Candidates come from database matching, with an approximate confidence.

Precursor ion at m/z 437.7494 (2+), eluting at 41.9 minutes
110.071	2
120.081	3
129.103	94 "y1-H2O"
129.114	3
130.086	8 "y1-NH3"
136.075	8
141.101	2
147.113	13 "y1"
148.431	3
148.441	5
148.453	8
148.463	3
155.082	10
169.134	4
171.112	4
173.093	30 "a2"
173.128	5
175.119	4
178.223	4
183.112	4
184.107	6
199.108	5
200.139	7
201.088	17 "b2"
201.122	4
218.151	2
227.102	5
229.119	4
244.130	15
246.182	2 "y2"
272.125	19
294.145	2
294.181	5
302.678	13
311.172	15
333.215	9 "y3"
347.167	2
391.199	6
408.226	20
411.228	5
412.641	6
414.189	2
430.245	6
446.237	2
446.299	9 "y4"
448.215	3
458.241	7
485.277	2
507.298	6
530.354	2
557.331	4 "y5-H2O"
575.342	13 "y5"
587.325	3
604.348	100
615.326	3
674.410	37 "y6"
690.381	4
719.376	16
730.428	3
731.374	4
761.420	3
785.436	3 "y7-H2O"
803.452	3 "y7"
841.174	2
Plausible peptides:
  AEVELSVK: 99%
Theoretical neutral mass: 873.4807 Da; Explained intensity: 38%; Cleavages seen: 7 of 7; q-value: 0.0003; Order not fixed by the main ion series: none

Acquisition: Cleaved with trypsin. Spectra from Orbitrap Fusion Lumos, fragmentation method HCD.